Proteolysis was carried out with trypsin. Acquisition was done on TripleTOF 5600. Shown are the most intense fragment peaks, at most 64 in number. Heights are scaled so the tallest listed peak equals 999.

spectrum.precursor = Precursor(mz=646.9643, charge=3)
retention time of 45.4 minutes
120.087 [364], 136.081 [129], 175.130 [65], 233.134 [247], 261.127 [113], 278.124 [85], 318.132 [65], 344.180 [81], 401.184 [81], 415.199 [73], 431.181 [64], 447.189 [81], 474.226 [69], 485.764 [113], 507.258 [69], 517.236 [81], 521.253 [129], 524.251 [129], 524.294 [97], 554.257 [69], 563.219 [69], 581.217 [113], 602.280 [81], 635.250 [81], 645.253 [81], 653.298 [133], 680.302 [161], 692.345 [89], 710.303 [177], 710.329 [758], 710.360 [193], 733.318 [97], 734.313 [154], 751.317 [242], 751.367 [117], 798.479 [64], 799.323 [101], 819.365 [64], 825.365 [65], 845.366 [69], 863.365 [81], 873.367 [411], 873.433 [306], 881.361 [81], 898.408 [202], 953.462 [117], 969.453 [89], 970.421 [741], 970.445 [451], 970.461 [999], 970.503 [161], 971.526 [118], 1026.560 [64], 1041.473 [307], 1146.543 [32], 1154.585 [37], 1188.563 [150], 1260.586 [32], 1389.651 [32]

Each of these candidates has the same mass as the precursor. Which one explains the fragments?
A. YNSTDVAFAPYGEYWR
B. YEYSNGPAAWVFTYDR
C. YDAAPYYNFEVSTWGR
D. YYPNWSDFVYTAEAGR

(A)

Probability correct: 99%
What each peak is: 710.33 is y5 | 970.45 is y7 | 873.37 is y6 | 1041.47 is y8 | 751.32 is b7 | 898.41 is b8 | 680.30 is b6 | 734.31 is b7-17 | 1188.56 is y9 | 653.30 is y4 | 521.25 is y8^2 | 136.08 is a1 | 524.25 is y3 | 261.13 is internal-PY | 581.22 is b5 | 733.32 is b7-18 | 969.45 is b9 | 278.12 is b2 | 344.18 is y2-17 | 447.19 is internal-PYGE | 881.36 is b8-17 | 563.22 is b5-18